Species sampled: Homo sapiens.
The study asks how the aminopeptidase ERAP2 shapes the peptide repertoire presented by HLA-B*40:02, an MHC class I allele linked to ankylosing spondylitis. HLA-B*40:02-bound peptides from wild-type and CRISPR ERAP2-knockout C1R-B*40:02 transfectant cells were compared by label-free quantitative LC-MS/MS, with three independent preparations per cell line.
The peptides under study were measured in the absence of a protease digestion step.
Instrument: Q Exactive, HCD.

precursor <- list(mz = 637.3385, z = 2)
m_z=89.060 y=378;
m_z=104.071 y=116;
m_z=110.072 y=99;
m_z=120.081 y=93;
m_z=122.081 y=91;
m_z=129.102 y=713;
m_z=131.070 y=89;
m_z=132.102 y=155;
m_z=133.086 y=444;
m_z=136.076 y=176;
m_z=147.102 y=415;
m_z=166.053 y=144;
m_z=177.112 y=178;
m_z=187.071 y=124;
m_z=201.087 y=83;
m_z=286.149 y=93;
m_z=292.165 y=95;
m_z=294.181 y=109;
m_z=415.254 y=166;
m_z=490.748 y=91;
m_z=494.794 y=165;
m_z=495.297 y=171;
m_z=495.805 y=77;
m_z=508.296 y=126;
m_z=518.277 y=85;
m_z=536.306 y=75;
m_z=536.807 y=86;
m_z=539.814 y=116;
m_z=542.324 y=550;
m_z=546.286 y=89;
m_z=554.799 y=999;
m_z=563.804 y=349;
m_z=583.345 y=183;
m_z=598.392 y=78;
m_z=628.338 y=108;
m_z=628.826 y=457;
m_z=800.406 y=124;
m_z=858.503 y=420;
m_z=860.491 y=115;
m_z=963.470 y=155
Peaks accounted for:
b8++ 554.80
parent-NH3++ 628.83
imm(Y) 136.08
b7-NH3 963.47
b6-NH3 800.41
y2 294.18
parent-H2O++ 628.34
b2 286.15
imm(F) 120.08
b7++ 490.75
b8-NH3++ 546.29
Call: REREFVYKF
Est. probability: 0.90
Alternatives: none
Mods: none
Precursor mass error: +0.7 ppm
Bond coverage: 3 of 8
From protein: Ferry endosomal RAB5 effector complex subunit 3 (FERRY3, Q9NQ89)
Position in protein: 11-19
Residues whose order the peaks leave open: R1-E2, R3-Y7